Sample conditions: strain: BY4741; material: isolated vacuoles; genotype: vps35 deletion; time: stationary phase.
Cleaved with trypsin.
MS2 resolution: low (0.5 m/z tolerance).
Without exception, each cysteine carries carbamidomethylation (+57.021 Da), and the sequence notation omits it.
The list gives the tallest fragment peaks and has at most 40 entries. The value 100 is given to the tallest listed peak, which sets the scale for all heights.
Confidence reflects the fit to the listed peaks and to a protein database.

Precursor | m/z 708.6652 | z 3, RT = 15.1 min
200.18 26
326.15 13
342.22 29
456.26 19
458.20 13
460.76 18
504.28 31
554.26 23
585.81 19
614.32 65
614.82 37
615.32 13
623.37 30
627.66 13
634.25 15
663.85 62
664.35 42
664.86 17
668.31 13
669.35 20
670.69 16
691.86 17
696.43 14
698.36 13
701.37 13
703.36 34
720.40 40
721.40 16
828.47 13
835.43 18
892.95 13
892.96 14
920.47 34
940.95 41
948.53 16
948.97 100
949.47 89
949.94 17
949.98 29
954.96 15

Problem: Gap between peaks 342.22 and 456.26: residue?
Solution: A residue mass of 114.04, that of asparagine (N), matches the observed gap of 114.04.

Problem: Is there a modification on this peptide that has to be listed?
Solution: No reportable modification.

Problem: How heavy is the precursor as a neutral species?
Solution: 2122.974 Da; that is (m/z − 1.00728) times 3.

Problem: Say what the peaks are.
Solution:
920.47 y7
460.76 y7++
504.28 y8++
585.81 y9++
614.32 y10++
663.85 y11++
948.97 y16++
342.22 b3
456.26 b4
554.26 y4-H2O
669.35 y5-NH3
200.18 a2
668.31 b6-NH3 or y5-H2O

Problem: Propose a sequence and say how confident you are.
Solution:
#1 NINNNDIVGYSPHNFYSR, probability 99%